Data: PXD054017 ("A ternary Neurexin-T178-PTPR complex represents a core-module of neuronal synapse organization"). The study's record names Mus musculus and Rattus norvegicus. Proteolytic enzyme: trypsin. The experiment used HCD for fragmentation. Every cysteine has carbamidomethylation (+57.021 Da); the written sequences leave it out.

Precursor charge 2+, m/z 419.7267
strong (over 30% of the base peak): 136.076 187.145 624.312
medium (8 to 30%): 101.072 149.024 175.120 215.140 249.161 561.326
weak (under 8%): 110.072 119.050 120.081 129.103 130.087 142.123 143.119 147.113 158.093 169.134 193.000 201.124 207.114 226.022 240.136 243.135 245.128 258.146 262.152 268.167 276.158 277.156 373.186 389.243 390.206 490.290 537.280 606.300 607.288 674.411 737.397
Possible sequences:
1. TISFQSR (confidence 0.99)
Monoisotopic mass: 837.4345 Da
Precursor mass error: +5.2 ppm
Cleavages seen: 5 of 6
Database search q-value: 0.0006
Precursor neutral mass: 837.439 Da
Fragment matches:
- 175.120: y_1+
- 262.152: y_2+
- 537.280: y_4+
- 624.312: y_5+
- 737.397: y_6+
- 215.140: b_2+
- 158.093: y_1-NH3+
- 245.128: y_2-NH3+
- 373.186: y_3-NH3+
- 606.300: y_5-H2O+
- 607.288: y_5-NH3+
- 187.145: a_2+
- 201.124: internal IS
- 101.072: imm. Q
- 120.081: imm. F
Probable co-eluting peptide: YLATIEK (2+, m/z 419.24): y_1+ 147.113, y_2+ 276.158, b_2+ 277.156, y_3+ 389.243, y_4+ 490.290, y_5+ 561.326, y_6+ 674.411